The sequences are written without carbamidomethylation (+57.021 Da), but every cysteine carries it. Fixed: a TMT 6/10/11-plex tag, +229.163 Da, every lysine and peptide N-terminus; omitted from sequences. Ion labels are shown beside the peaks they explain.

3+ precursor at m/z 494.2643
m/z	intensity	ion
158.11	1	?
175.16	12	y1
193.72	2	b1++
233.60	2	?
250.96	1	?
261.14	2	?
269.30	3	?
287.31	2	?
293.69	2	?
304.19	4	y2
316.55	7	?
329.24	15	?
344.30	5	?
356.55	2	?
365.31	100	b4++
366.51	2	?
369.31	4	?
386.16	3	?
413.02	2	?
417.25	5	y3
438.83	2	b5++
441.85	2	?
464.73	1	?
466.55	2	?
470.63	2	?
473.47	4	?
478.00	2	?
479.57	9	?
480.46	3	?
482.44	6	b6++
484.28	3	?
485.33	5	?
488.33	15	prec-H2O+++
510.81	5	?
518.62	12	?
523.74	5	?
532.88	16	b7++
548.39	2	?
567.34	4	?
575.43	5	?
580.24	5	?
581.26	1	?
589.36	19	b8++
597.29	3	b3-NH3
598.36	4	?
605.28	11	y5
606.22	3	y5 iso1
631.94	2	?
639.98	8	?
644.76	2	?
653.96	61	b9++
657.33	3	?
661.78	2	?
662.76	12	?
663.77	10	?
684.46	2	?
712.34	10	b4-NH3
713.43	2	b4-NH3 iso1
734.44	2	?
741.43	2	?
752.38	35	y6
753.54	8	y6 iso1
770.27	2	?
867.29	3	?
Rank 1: RPMDFSTIER - secure, 99%
Precursor error: +0.3 ppm; Share of listed intensity explained: 64%; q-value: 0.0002; Protein match: RING3 protein (PAPYR_8062, A0ABQ8UEW8); Species: Paratrimastix pyriformis; Observed mass: 1479.771 Da

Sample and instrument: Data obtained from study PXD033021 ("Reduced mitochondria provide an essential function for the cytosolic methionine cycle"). The sample was taken from Paratrimastix pyriformis. Experimental condition: material: cells; tmt channels: differential centrifugation subcellular fractions (LOPIT). The digest was prepared with trypsin. Acquired on Orbitrap Fusion with CID. Fragment masses are of low resolution, good to about 0.5 m/z.